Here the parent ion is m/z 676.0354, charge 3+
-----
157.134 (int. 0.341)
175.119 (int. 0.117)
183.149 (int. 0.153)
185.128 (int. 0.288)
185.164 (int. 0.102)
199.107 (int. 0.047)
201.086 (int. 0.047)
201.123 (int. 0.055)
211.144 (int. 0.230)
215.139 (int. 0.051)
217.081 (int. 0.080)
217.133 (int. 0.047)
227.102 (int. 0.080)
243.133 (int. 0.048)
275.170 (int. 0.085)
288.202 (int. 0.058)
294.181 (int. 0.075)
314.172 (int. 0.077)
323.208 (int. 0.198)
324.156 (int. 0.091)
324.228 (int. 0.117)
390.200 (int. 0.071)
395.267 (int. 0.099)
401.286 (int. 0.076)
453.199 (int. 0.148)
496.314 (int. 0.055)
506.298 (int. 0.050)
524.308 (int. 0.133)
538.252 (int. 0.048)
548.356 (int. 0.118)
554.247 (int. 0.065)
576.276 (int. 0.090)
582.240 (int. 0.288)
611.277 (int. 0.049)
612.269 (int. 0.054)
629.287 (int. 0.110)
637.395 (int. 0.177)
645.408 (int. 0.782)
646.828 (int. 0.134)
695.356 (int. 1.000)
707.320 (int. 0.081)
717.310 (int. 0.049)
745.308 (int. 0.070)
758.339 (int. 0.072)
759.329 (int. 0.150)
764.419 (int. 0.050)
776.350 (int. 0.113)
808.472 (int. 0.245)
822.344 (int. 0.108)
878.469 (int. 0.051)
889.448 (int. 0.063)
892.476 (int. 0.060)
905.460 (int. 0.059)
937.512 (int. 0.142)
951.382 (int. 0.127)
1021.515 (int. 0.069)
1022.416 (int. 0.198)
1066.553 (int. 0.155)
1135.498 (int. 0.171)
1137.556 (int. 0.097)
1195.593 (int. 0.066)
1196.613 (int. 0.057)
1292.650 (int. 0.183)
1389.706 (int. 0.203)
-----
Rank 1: AIEPLLPPEEEYPFIIR - almost certain, 99%
Formula: C97H148N20O27; Mass error: +1.0 ppm; Matched intensity: 69%; Bond coverage: 14 of 16; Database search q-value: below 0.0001; Protein: Polyribonucleotide nucleotidyltransferase (pnp, O66593); Position in protein: 409-425; Protein's organism: Aquifex aeolicus; Order not shown by the fragments: A1-I2, P4-L5
Fragment ions:
-----
157.134 (int. 0.341) (a_2)
175.119 (int. 0.117) (y_1)
183.149 (int. 0.153) (internal-PL-CO)
185.128 (int. 0.288) (b_2)
185.164 (int. 0.102) (n/a)
199.107 (int. 0.047) (internal-EP-CO)
201.086 (int. 0.047) (n/a)
201.123 (int. 0.055) (n/a)
211.144 (int. 0.230) (internal-PL)
215.139 (int. 0.051) (internal-IE-CO)
217.081 (int. 0.080) (n/a)
217.133 (int. 0.047) (n/a)
227.102 (int. 0.080) (internal-EP)
243.133 (int. 0.048) (internal-IE)
275.170 (int. 0.085) (n/a)
288.202 (int. 0.058) (y_2)
294.181 (int. 0.075) (n/a)
314.172 (int. 0.077) (b_3)
323.208 (int. 0.198) (y_5 2+)
324.156 (int. 0.091) (internal-PPE)
324.228 (int. 0.117) (internal-PLL)
390.200 (int. 0.071) (n/a)
395.267 (int. 0.099) (n/a)
401.286 (int. 0.076) (y_3)
453.199 (int. 0.148) (internal-PPEE)
496.314 (int. 0.055) (a_5)
506.298 (int. 0.050) (b_5-H2O)
524.308 (int. 0.133) (b_5)
538.252 (int. 0.048) (n/a)
548.356 (int. 0.118) (y_4)
554.247 (int. 0.065) (n/a)
576.276 (int. 0.090) (n/a)
582.240 (int. 0.288) (internal-PPEEE)
611.277 (int. 0.049) (n/a)
612.269 (int. 0.054) (n/a)
629.287 (int. 0.110) (n/a)
637.395 (int. 0.177) (b_6)
645.408 (int. 0.782) (y_5)
646.828 (int. 0.134) (y_10 2+)
695.356 (int. 1.000) (y_11 2+)
707.320 (int. 0.081) (n/a)
717.310 (int. 0.049) (n/a)
745.308 (int. 0.070) (internal-PPEEEY)
758.339 (int. 0.072) (n/a)
759.329 (int. 0.150) (n/a)
764.419 (int. 0.050) (n/a)
776.350 (int. 0.113) (n/a)
808.472 (int. 0.245) (y_6)
822.344 (int. 0.108) (n/a)
878.469 (int. 0.051) (n/a)
889.448 (int. 0.063) (n/a)
892.476 (int. 0.060) (n/a)
905.460 (int. 0.059) (n/a)
937.512 (int. 0.142) (y_7)
951.382 (int. 0.127) (n/a)
1021.515 (int. 0.069) (n/a)
1022.416 (int. 0.198) (n/a)
1066.553 (int. 0.155) (y_8)
1135.498 (int. 0.171) (n/a)
1137.556 (int. 0.097) (n/a)
1195.593 (int. 0.066) (y_9)
1196.613 (int. 0.057) (n/a)
1292.650 (int. 0.183) (y_10)
1389.706 (int. 0.203) (y_11)
-----

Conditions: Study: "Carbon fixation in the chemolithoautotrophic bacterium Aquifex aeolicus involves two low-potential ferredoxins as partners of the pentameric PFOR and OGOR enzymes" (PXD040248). The material is from Aquifex aeolicus. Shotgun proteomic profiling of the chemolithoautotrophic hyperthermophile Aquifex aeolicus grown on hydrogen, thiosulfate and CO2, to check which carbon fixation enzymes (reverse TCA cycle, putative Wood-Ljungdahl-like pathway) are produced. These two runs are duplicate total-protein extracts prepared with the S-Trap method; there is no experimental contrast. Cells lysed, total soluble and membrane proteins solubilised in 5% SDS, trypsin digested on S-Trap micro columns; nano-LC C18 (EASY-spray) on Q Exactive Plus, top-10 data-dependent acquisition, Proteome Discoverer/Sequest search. Peptides were generated by digestion with trypsin. Which fragmentation method? HCD.